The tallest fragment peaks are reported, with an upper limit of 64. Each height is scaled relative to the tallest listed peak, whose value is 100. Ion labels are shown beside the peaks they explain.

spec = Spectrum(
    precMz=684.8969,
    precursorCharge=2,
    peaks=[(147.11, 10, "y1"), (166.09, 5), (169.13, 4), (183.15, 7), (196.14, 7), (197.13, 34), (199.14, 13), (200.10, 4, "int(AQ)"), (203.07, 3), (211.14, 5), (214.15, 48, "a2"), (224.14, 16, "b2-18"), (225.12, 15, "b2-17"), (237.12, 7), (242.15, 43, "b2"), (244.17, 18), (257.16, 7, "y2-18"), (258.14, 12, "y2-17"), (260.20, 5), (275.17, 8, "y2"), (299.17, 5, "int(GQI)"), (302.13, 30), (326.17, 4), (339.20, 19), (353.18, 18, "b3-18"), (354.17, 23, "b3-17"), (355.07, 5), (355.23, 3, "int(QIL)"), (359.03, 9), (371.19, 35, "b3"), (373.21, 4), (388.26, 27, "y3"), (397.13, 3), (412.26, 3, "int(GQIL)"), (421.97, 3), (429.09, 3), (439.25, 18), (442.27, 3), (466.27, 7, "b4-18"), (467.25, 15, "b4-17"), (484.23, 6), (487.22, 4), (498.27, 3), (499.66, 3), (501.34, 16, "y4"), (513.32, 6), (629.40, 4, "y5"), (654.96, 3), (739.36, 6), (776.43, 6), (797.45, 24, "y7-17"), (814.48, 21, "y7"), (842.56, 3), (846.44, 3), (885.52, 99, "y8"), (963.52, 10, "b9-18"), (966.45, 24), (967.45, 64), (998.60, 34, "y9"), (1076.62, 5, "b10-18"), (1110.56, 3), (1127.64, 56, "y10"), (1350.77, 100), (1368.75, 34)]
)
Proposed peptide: QLEIAQGQILQK, 99%
Modified residues: none; Formula: C60H105N17O19; Intensity explained: 54%; Backbone bonds with an ion: 9 of 11; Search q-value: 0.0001; Organism: Mus musculus; Observed mass: 1367.779 Da

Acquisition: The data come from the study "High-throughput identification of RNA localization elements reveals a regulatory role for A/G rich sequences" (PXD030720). organism=Mus musculus. Conditions of this sample: material: RNA pull-down eluate from differentiated neuronal cell lysate; extract: desthiobiotinylated RNA affinity purification. The peptides result from digestion with trypsin. MS used: Q Exactive HF. Fragment m/z values are singly charged equivalents where a charge could be assigned, and as recorded otherwise.